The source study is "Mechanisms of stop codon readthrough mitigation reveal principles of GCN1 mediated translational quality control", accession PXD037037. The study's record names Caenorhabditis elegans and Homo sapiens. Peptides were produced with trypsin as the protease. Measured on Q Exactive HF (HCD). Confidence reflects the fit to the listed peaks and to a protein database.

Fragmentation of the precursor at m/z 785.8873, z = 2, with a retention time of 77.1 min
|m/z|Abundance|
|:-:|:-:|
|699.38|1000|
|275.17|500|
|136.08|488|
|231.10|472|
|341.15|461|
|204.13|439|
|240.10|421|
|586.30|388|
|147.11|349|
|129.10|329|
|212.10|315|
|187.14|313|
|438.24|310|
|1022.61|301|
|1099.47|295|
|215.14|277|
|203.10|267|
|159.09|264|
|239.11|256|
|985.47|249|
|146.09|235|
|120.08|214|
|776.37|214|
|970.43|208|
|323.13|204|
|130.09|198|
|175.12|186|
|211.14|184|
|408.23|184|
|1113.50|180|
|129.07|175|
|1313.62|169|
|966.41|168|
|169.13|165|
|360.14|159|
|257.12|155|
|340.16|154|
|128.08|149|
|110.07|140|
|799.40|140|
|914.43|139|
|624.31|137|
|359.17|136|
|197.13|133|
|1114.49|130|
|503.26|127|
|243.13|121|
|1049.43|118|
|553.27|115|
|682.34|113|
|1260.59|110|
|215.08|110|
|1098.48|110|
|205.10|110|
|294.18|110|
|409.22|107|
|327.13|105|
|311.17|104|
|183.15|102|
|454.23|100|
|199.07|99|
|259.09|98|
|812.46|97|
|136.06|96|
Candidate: VPNFQADNVPEAGGR (probable, 85%); alternatively another sequence or form (outside chance, 15%)
PTMs: none
Intensity explained: 13%
Cleavages seen: 7 of 14
Taxon: Caenorhabditis elegans
Measured neutral mass: 1569.760 Da
Specificity: one end was not made by the enzyme
Residues whose order the peaks leave open: V1-P2, F4-Q5, N8-V9, P10-G14
Assigned peaks:
175.12	y1 +R
799.40	y8
914.43	y9 +D
1260.59	y12 +FQA
197.13	b2 +VP
311.17	b3 +N
586.30	b5 +FQ
985.47	b9
169.13	a2
120.08	imm F